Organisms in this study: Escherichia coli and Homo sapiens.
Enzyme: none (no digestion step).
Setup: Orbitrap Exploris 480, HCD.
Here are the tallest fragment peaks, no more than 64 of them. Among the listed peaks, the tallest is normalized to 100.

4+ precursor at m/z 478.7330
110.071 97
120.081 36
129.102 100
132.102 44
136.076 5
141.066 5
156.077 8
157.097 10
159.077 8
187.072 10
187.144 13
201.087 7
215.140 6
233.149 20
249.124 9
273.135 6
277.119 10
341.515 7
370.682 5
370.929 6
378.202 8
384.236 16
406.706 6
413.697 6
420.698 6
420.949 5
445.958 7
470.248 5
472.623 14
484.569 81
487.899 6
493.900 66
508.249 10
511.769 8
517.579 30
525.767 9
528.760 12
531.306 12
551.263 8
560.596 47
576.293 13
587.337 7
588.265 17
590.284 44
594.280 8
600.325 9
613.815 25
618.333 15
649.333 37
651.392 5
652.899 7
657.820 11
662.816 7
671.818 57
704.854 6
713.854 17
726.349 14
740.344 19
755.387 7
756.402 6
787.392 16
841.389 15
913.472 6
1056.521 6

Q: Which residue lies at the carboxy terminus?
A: L/I (leucine or isoleucine).

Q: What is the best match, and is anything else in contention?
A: RLNFSHGTHEYHAETI
Confidence in the match: 0.99

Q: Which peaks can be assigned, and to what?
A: 110.071 is imm. H, 493.900 is b(12) 3+, 671.818 is b(11) 2+, 560.596 is b(14) 3+, 590.284 is b(10) 2+, 132.102 is y(1), 120.081 is imm. F, 517.579 is b(13) 3+, 233.149 is y(2), 740.344 is b(12) 2+, 384.236 is b(3), 618.333 is b(5), 531.306 is b(4), 525.767 is b(9) 2+, 600.325 is b(5)-H2O, 594.280 is b(15) 3+, 378.202 is b(6) 2+, 159.077 is int(GT), 755.387 is b(6), 201.087 is int(AE), 662.816 is b(11)-H2O 2+, 913.472 is b(8), 406.706 is b(7) 2+, 215.140 is y(2)-H2O, 141.066 is int(GT-H2O), 136.076 is imm. Y